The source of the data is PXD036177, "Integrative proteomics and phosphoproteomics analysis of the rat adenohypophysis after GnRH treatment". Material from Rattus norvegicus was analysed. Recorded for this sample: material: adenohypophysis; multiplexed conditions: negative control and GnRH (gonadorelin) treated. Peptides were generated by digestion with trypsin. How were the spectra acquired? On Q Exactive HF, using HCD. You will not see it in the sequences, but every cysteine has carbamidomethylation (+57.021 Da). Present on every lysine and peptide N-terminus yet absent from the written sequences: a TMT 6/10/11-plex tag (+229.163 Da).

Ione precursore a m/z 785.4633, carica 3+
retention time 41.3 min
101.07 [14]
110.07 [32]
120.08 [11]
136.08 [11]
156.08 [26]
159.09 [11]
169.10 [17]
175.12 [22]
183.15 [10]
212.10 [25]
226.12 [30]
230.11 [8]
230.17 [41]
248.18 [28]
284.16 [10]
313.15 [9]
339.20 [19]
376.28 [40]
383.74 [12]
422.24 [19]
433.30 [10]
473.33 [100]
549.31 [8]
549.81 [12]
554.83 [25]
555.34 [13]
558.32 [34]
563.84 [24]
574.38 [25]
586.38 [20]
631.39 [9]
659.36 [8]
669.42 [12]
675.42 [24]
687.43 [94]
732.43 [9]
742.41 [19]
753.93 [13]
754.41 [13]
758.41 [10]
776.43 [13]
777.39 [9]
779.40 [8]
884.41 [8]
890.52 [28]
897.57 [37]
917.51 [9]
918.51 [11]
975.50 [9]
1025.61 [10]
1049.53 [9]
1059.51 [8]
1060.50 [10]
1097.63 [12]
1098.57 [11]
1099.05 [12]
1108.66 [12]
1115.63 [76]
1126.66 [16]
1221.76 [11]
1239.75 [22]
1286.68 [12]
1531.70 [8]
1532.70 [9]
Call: TIAATPIQTLPQSQTTPK, 99%
Mods: only the fixed ones | Precursor mass error: +2.5 ppm | Explained intensity: 59% | Bonds covered: 11 of 17 | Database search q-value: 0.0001 | Protein: POU domain, class 2, transcription factor 1 (Pou2f1, P31503) | Position in protein: 142-159 | Species: Rattus norvegicus | Measured neutral mass: 2353.368 Da | Residues the ladder does not order: T1-A4, P6-I7, P11-Q12, S13-Q14
Matched peaks:
m/z 473.33: y2
m/z 687.43: b5
m/z 1115.63: y8
m/z 230.17: tag ion
m/z 376.28: y1
m/z 897.57: b7
m/z 558.32: y8 2+
m/z 226.12: PQ internal
m/z 890.52: y6
m/z 212.10: QT-H2O internal
m/z 574.38: y3
m/z 675.42: y4
m/z 1239.75: b10
m/z 586.38: b4
m/z 339.20: PIQ internal
m/z 1126.66: b9
m/z 101.07: immonium Q
m/z 1108.66: b9-H2O
m/z 1097.63: y8-H2O
m/z 549.81: y8-NH3 2+
m/z 669.42: b5-H2O
m/z 1221.76: b10-H2O
m/z 1025.61: b8
m/z 313.15: PQS internal
m/z 549.31: y8-H2O 2+
m/z 230.11: QT internal